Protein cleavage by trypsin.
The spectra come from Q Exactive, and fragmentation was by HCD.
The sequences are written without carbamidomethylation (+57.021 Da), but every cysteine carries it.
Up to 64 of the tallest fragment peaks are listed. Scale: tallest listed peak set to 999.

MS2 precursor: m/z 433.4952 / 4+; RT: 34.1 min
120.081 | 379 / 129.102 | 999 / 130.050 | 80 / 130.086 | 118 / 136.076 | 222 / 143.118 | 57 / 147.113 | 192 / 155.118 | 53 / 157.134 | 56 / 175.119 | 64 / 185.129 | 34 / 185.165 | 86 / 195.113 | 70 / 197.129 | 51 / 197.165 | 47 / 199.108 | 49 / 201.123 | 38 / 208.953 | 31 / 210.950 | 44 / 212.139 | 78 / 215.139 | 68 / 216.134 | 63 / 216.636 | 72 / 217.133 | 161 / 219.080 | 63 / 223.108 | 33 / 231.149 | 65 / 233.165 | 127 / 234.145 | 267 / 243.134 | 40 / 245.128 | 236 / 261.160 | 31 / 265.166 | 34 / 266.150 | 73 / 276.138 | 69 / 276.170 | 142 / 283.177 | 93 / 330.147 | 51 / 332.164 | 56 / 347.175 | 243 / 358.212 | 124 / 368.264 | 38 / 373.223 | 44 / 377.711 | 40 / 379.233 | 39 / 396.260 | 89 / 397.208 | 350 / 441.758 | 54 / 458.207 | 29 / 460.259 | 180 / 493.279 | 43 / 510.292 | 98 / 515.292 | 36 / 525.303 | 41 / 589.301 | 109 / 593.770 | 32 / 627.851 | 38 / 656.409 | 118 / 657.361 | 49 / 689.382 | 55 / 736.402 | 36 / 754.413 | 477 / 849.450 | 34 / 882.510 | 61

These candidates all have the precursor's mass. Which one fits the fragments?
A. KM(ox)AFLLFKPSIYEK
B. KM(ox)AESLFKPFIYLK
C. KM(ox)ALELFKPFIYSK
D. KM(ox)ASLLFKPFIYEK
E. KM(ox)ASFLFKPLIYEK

Candidate C: KM(ox)ALELFKPFIYSK.

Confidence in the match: confident
Interpreted peaks:
120.08	imm. F
129.10	y1-H2O
130.09	y1-NH3
136.08	imm. Y
147.11	y1
157.13	internal AL-CO
185.13	internal AL
199.11	y3 2+
212.14	b2-CH4SO
215.14	internal LE-CO
216.13	y2-H2O
217.13	internal PF-CO
219.08	internal M(ox)A
233.17	internal LF-CO
234.15	y2
243.13	internal LE
245.13	internal PF
261.16	internal LF
276.14	b2
276.17	internal FK
283.18	b3-CH4SO
330.15	b3-NH3
332.16	internal M(ox)AL
347.18	b3
358.21	internal PFI
373.22	internal FKP
377.71	y6 2+
396.26	b4-CH4SO
397.21	y3
441.76	y7 2+
460.26	b4
510.29	y4
515.29	y8 2+
525.30	b5-CH4SO
589.30	b5
657.36	y5
736.40	y6-H2O
754.41	y6
849.45	b7
882.51	y7